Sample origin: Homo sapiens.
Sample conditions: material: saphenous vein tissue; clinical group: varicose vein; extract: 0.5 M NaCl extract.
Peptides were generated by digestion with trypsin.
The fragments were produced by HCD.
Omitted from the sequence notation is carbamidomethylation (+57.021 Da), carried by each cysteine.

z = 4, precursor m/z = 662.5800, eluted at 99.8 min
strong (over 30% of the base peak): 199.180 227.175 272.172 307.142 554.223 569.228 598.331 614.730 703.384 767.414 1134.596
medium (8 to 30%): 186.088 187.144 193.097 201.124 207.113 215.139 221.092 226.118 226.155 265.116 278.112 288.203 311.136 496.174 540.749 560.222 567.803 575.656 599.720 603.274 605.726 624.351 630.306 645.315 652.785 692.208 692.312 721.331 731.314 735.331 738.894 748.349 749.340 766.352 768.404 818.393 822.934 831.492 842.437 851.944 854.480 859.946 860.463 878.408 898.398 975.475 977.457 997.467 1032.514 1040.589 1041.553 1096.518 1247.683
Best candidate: [Carbamyl]-YGPKGYGYGQGAGTLSTDKGESLGIK, 90%
PTMs: carbamylation on the N-terminus; Formula: C116H179N31O40; Theoretical neutral mass: 2646.2926 Da; Mass error: -0.6 ppm; Organism: Homo sapiens; Observed mass: 2646.291 Da
Annotation: 831.492 y8, 1134.596 y11, 567.803 y11++, 1247.683 y12, 624.351 y12++, 703.384 y14++, 738.894 y15++, 767.414 y16++, 859.946 y18++, 766.352 b7, 822.934 y17-NH3++, 692.312 b6-NH3, 748.349 b7-H2O, 186.088 int. GAG, 278.112 int. GYG